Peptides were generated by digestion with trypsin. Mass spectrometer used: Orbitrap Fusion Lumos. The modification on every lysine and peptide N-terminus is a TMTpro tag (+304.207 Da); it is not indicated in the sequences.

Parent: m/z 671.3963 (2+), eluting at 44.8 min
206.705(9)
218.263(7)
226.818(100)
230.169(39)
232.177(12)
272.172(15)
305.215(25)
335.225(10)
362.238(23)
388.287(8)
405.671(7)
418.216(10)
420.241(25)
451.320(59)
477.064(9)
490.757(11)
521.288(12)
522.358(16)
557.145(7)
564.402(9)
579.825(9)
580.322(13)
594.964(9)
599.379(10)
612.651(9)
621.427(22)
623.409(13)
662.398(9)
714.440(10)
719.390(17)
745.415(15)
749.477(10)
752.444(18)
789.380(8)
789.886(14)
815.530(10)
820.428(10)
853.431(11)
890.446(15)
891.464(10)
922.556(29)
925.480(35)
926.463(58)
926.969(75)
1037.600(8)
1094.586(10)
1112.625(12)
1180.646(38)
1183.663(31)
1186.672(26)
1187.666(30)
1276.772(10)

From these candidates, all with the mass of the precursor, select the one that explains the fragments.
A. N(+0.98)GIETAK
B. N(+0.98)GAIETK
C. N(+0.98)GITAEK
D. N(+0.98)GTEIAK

N(+0.98)GIETAK, option A. Count the b and y ions that match: 9 for A, 4 for B, 5 for C and 6 for D.

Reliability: 98%
Explained peaks: 305.215 cleaved tag; 420.241 b(1); 451.320 y(1); 522.358 y(2); 623.409 y(3); 662.398 precursor-H2O(2+); 719.390 b(4); 752.444 y(4); 820.428 b(5); 891.464 b(6); 922.556 y(6)